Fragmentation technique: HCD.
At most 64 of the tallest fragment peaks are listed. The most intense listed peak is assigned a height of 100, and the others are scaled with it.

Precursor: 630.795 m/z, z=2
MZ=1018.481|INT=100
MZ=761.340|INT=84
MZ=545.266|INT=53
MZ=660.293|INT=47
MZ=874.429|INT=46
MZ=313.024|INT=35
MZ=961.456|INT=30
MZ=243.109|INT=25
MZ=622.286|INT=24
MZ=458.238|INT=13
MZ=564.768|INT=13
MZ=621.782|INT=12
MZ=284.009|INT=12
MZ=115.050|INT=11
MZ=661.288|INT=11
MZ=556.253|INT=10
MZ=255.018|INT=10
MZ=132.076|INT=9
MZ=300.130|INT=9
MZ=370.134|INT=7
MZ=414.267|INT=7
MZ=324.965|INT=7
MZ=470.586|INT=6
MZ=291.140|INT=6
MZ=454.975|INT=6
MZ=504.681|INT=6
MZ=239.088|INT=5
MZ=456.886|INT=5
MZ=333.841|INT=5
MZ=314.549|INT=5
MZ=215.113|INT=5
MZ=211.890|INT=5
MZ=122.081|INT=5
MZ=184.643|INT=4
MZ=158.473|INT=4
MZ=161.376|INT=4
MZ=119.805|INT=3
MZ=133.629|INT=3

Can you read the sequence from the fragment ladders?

Charge 2+ and m/z 630.795 put the neutral mass of the precursor at 1259.575 Da.

The y-ion series, read from the C-terminus, with a start of 19.018 (water plus a proton):
y? 458.238: +439.220 = a gap, left open
y? 545.266: +87.028 = S
y? 660.293: +115.027 = D
y? 761.340: +101.047 = T
y? 874.429: +113.089 = L/I
y? 961.456: +87.027 = S
y? 1018.481: +57.025 = G
What is left from the last y ion to MH+: 242.10 = a mass that would fit N + Q

b ladder (N-terminus first), start = proton (1.007):
b? 115.050: +114.043 = a gap consistent with N, or G + G
b? 243.109: +128.059 = Q
b? 300.130: +57.021 = G

Sequence with mass gaps: <114.043>QGSLTDS<439.220>. L = Leu or Ile.

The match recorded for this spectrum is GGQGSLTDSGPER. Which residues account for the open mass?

GG accounts for the 114.043 gap (calc. 114.043).
GPER accounts for the 439.220 gap (calc. 439.218).
Total: 1259.574 Da calculated, 1259.575 Da from the precursor.

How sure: near certain
Explained peaks: y10 (1018.481) | y7 (761.340) | y5 (545.266) | y6 (660.293) | y8 (874.429) | y9 (961.456) | b3 (243.109) | precursor-NH3^2 (622.286) | y4 (458.238) | y11-H2O^2 (564.768) | precursor-H2O^2 (621.782) | b2 (115.050) | b4 (300.130) | b5-NH3 (370.134) | a3 (215.113)